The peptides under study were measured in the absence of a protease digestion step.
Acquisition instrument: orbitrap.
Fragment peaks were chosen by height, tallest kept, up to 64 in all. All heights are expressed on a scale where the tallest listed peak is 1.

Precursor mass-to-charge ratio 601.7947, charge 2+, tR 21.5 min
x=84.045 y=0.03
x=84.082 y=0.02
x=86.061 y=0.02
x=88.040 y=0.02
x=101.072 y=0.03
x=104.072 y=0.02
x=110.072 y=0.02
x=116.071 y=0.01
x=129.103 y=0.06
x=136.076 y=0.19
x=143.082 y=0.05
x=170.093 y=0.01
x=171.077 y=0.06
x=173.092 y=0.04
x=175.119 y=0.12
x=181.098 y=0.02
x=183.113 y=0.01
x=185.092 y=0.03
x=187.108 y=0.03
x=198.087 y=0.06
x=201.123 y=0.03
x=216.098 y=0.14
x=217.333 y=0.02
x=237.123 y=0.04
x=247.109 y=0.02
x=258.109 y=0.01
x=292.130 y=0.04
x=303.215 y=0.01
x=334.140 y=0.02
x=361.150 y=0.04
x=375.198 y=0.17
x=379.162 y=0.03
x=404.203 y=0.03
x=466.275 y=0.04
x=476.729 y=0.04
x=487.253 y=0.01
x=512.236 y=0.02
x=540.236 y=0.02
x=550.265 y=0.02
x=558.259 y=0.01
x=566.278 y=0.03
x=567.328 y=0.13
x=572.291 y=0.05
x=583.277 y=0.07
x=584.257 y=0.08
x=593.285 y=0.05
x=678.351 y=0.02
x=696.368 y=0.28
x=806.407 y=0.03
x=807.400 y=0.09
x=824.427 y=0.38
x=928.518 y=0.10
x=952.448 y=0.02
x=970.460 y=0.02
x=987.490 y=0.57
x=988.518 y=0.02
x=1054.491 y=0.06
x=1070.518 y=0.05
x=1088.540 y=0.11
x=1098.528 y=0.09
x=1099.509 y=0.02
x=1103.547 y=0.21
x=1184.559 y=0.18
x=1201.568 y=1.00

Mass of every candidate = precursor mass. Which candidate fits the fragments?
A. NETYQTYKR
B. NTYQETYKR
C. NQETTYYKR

Result: B, NTYQETYKR. How many b and y ions does each candidate match? 5 for A, 10 for B and 4 for C.

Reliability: firm
Assignments: 84.05 -> immonium E-H2O, 84.08 -> immonium K-NH3, 101.07 -> immonium Q, 136.08 -> immonium Y, 175.12 -> y1, 198.09 -> b2-H2O, 216.10 -> b2, 258.11 -> int(QE), 292.13 -> int(YQ), 303.22 -> y2, 361.15 -> b3-H2O, 379.16 -> b3, 404.20 -> y6-NH3(2+), 466.28 -> y3, 567.33 -> y4, 593.29 -> precursor-NH3(2+), 678.35 -> y5-H2O, 696.37 -> y5, 807.40 -> y6-NH3, 824.43 -> y6, 970.46 -> y7-NH3, 987.49 -> y7, 1088.54 -> y8